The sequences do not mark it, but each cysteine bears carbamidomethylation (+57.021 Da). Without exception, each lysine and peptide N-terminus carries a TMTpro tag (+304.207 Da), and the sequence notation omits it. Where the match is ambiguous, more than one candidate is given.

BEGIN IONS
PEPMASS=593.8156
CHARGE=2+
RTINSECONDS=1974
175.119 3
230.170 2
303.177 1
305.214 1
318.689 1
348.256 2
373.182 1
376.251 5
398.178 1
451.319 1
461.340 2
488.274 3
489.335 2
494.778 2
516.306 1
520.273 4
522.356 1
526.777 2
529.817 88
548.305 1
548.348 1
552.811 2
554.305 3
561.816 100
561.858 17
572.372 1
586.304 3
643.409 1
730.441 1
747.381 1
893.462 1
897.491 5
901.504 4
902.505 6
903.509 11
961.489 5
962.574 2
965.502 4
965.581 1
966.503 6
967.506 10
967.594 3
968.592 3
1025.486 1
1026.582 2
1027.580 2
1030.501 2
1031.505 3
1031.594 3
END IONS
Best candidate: ALM[Oxidation]ASM[Oxidation]AR
Confidence: fairly confident
Alternatives: none
Modified residues: oxidation on M3 and oxidation on M6 | Formula: C42[13C]7H88N12[15N]2O15S2 | Calculated monoisotopic mass: 1185.6171 Da | Mass error: -0.3 ppm | Cleavages seen: 3 of 7 | Residues whose order the peaks leave open: M3-A7
Fragment annotation: 561.816 -> precursor-CH4SO++; 376.251 -> b1+; 175.119 -> y1+; 489.335 -> b2+; 348.256 -> a1+; 461.340 -> a2+; 305.214 -> tag ion; 747.381 -> y7-CH4SO+; 572.372 -> b3-CH4SO+; 643.409 -> b4-CH4SO+; 730.441 -> b5-CH4SO+

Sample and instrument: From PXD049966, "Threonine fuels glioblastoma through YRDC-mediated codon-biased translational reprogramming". The analysed material came from Homo sapiens. Sample details: strain: GSC456; material: glioblastoma stem cells; health: glioblastoma; fraction: 04. Protease: trypsin. The peptide ions were fragmented by HCD; the mass spectrometer was Orbitrap Fusion Lumos.